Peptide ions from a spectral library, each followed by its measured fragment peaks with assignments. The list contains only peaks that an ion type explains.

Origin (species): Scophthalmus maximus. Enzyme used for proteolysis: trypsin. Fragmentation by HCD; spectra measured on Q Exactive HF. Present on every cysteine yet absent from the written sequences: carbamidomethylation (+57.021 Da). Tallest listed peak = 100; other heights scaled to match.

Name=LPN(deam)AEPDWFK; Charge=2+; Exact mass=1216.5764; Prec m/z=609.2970
1104.506 [13] (y_9)
1007.446 [47] (y_8)
892.420 [19] (y_7)
821.386 [9] (y_6)
692.339 [33] (y_5)
625.246 [7] (PN(deam)AEPD internal)
552.753 [100] (y_9²⁺)
480.259 [12] (y_3)
413.169 [10] (PN(deam)AE internal)
326.173 [6] (b_3)
294.182 [6] (y_2)
284.126 [7] (PN(deam)A internal)
213.087 [16] (PN(deam) internal)
211.144 [11] (b_2)
185.092 [7] (PN(deam)-CO internal)
183.149 [18] (a_2)
147.113 [17] (y_1)
130.086 [8] (y_1-NH3)
129.102 [14] (y_1-H2O)
120.081 [18] (F immonium)
Assignment confidence: 99%

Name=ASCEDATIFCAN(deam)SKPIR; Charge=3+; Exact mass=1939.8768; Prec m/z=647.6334
1206.633 [21] (y_10)
1093.546 [100] (y_9)
946.478 [72] (y_8)
891.915 [23] (y_15²⁺)
811.896 [47] (y_14²⁺)
803.391 [17] (y_14-H2O²⁺ iso1)
802.888 [15] (y_14-H2O²⁺)
786.447 [63] (y_7)
747.376 [62] (y_13²⁺)
715.410 [72] (y_6)
689.861 [40] (y_12²⁺)
654.344 [43] (y_11²⁺)
603.819 [35] (y_10²⁺)
600.383 [80] (y_5)
594.942 [25] (y_15³⁺)
547.277 [66] (y_9²⁺)
473.743 [25] (y_8²⁺)
405.107 [28] (CED internal)
385.256 [48] (y_3)
301.097 [46] (b_3-H2O)
300.695 [39] (y_5²⁺)
290.081 [29] (CE internal)
288.119 [18] (DAT internal)
262.085 [18] (CE-CO internal)
248.070 [22] (SC internal)
187.071 [20] (DA internal)
175.119 [24] (y_1)
159.077 [38] (b_2)
133.043 [88] (C(cam) immonium)
131.081 [42] (a_2)
120.081 [34] (F immonium)
Assignment confidence: 99%